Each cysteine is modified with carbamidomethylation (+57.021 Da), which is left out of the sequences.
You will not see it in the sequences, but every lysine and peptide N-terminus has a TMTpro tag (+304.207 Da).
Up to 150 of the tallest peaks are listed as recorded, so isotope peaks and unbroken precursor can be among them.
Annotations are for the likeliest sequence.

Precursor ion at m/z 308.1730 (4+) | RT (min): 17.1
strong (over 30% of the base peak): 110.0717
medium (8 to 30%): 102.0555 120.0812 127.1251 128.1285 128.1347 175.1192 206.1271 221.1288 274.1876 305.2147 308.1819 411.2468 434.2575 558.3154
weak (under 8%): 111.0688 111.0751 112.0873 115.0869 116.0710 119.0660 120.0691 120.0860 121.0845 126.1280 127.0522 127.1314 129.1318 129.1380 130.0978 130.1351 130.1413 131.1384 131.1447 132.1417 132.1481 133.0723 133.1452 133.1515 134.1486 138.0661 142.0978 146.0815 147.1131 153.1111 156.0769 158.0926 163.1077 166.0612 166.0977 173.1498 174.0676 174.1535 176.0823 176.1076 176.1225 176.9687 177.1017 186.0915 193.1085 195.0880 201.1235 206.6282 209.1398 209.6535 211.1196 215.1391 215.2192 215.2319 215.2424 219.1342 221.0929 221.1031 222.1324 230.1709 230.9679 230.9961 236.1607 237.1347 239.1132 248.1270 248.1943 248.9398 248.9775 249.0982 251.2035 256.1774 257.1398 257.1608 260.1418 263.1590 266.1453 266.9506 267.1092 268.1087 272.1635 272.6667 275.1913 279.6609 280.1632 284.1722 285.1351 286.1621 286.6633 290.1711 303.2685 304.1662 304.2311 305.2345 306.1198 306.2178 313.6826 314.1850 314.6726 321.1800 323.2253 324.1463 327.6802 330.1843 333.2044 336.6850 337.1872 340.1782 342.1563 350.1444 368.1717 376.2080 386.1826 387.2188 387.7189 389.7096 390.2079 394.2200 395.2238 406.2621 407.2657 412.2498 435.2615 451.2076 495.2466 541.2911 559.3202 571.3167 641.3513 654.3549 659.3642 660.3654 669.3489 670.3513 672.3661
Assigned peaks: 110.0717 imm H, 274.1876 y2, 175.1192 y1, 434.2575 b1, 411.2468 y3, 305.2147 tag ion, 120.0812 imm F, 102.0555 imm E, 206.1271 y3^2+, 128.1347 tag reporter, 127.1251 tag reporter, 558.3154 y4, 128.1285 tag reporter, 129.1380 tag reporter, 126.1280 tag reporter, 129.1318 tag reporter, 130.1351 tag reporter, 127.1314 tag reporter, 659.3642 y5, 406.2621 a1, 111.0751 imm H 13C, 134.1486 tag reporter, 132.1481 tag reporter, 131.1384 tag reporter, 286.1621 b2^2+, 275.1913 y2 13C, 132.1417 tag reporter, 133.1452 tag reporter, 158.0926 y1-17, 133.1515 tag reporter, 412.2498 y3 13C, 239.1132 int(HT), 257.1608 y2-17, 131.1447 tag reporter, 221.1031 int(HT-18), 386.1826 int(HTF), 435.2615 b1 13C, 327.6802 b3-18^2+, 130.1413 tag reporter, 279.6609 y4^2+, 660.3654 y5 13C, 336.6850 b3^2+, 237.1347 int(HV), 559.3202 y4 13C, 394.2200 y3-17, 209.1398 int(HV-28), 206.6282 y3^2+ 13C, 176.1225 y1 13C, 257.1398 int(FH-28), 571.3167 b2, 389.7096 y6-18^2+, 280.1632 y4^2+ 13C, 112.0873 imm R-17, 285.1351 int(FH), 390.2079 y6-18^2+ 13C, 368.1717 int(HTF-18), 337.1872 b3^2+ 13C, 286.6633 b2^2+ 13C, 407.2657 a1 13C, 330.1843 y5^2+, 541.2911 y4-17, 121.0845 imm F 13C, 654.3549 b3-18, 321.1800 y5-18^2+, 211.1196 int(HT-28), 672.3661 b3, 306.2178 tag ion 13C, 266.1453 y6^3+, 395.2238 y3-17 13C, 641.3513 y5-18, 256.1774 y2-18
Best match: EHTFHVR
Match confidence: 0.99
Mods: only the fixed ones | Molecular formula: C49[13C]7H85N15[15N]2O14 | Calculated monoisotopic mass: 1228.6637 Da | Error: -0.7 ppm | Explained intensity: 76% | Bond coverage: 6 of 6 | Protein: Glycine--tRNA ligase (GARS1, P41250) | Position in protein: 590-596 | Organism: Homo sapiens | Neutral mass: 1228.663 Da | Cleavage: one end was not made by the enzyme

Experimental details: In terms of species, the sample is from Homo sapiens. Sample conditions: material: cells; health: childhood B cell precursor acute lymphoblastic leukemia; extract: soluble protein after heat treatment; fraction: 55. Protein cleavage by trypsin. Spectra were recorded on Q Exactive HF using HCD fragmentation.